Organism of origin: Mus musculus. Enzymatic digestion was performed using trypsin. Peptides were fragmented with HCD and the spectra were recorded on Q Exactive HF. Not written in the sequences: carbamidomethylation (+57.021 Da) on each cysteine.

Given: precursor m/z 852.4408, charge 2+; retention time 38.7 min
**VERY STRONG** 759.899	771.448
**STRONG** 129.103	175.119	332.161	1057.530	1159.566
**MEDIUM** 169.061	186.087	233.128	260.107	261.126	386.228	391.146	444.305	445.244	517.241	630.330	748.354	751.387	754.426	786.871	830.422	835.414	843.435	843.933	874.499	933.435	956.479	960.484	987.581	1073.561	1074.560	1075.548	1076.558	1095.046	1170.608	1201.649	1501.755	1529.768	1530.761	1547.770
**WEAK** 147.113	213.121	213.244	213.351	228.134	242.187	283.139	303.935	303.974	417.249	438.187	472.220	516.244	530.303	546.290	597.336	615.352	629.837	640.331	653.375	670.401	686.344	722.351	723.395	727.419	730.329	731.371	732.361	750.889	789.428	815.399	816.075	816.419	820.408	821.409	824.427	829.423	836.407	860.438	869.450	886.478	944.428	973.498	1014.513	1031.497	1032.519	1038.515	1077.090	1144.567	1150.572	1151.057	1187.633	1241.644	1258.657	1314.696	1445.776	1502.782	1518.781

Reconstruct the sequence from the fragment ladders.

With m/z 852.4408 and charge 2+, the precursor has a neutral mass of 1702.867 Da.

y series read C-terminus first; origin at water plus a proton (19.018):
y1 175.119: +156.101 = R
y3 444.305: +269.186 = a gap, perhaps L/I + R
y5 670.401: +226.096 = a gap, perhaps E + P
y6 771.448: +101.047 = T
y7 886.478: +115.030 = D
y8 973.498: +87.020 = S
y9 1074.560: +101.062 = T
y10 1187.633: +113.073 = L/I
y11 1258.657: +71.024 = A
y13 1518.781: +260.124 = a gap, perhaps L/I + M(+15.99), or P + Y
Beyond the last y ion, up to the whole peptide (MH+): 185.09 = a gap, perhaps A + N, or G + Q

b ladder, read from the N-terminal end, beginning with a proton (1.007):
b2 186.087: +185.080 = a gap, perhaps A + N, or G + Q
b3 283.139: +97.052 = P
b5 517.241: +234.102 = a gap, perhaps A + Y, or F + S, or H + P
b6 630.330: +113.089 = L/I
b7 731.371: +101.041 = T
b9 933.435: +202.064 = a gap, perhaps A + M, or D + S
b? 1529.768: +596.333 = a gap that this step does not resolve
Whole peptide (MH+, less water) minus the last b ion: 156.10 = R

From b 283.139, y 1258.657 and the neutral mass: 163.09 = Y

These steps get as far as <gap 185.080>PYALTSDT<gap 226.096><gap 269.186>R, leaving the gaps open. I and L are not distinguished.

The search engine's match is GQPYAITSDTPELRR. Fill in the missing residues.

- GQ: calculated 185.080, observed 185.080
- PE: calculated 226.095, observed 226.096
- LR: calculated 269.185, observed 269.186
Its calculated mass is 1702.864 Da, and the precursor gives 1702.867.

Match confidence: near certain
Marked peaks: {"175.119": "y1 +R", "444.305": "y3 +LR", "670.401": "y5 +PE", "771.448": "y6 +T", "886.478": "y7 +D", "973.498": "y8 +S", "1074.560": "y9 +T", "1187.633": "y10 +I", "1258.657": "y11 +A", "629.837": "y11++", "1518.781": "y13 +PY", "759.899": "y13++", "186.087": "b2 +GQ", "283.139": "b3 +P", "517.241": "b5 +YA", "630.330": "b6 +I", "731.371": "b7 +T", "933.435": "b9 +SD", "1529.768": "b14", "653.375": "y5-NH3", "754.426": "y6-NH3", "869.450": "y7-NH3", "956.479": "y8-NH3", "1057.530": "y9-NH3", "1170.608": "y10-NH3", "1241.644": "y11-NH3", "1501.755": "y13-NH3", "750.889": "y13-H2O++", "751.387": "y13-NH3++", "815.399": "y14-NH3++", "169.061": "b2-NH3", "843.435": "parent-H2O++", "843.933": "parent-NH3++", "233.128": "internal PY-CO", "261.126": "internal PY", "332.161": "internal PYA", "445.244": "internal PYAI", "546.290": "internal PYAIT", "1530.761": "b14 M+1"}